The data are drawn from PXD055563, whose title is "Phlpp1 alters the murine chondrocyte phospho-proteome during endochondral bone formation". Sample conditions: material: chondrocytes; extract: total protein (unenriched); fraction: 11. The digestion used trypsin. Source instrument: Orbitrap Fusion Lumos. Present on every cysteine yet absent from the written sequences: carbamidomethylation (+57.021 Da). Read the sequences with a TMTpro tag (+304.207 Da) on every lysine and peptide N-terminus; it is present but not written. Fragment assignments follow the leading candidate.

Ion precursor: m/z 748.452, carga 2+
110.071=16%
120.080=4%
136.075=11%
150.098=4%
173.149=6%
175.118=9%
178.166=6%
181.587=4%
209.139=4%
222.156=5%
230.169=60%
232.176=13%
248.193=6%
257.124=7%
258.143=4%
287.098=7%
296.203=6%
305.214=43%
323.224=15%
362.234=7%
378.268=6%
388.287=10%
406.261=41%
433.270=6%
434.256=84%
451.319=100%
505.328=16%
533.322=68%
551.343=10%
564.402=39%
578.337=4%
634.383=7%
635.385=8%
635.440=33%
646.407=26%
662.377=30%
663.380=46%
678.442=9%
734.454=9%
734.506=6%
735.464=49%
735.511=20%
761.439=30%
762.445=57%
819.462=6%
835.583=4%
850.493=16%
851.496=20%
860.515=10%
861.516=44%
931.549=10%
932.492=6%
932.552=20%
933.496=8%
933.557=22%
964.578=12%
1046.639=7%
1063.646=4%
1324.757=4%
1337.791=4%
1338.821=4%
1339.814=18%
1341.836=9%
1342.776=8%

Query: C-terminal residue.
Lysine [K].

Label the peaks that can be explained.
287.10 internal N[+0.9840]GN; 305.21 tag ion; 406.26 a1; 434.26 b1; 451.32 y1; 505.33 a2; 533.32 b2; 564.40 y2; 646.41 b3; 678.44 y3; 735.46 y4; 761.44 b4; 850.49 y5; 932.49 b6

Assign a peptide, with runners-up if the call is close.
EVIN[+0.9840]GNIK (99%)

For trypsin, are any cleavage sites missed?
None.

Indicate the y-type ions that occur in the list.
y1, y2, y3, y4 and y5.

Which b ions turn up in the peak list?
b1, b2, b3, b4 and b6.

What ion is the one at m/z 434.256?
m/z 434.256 represents b1, namely the first residue (E), charge 1+.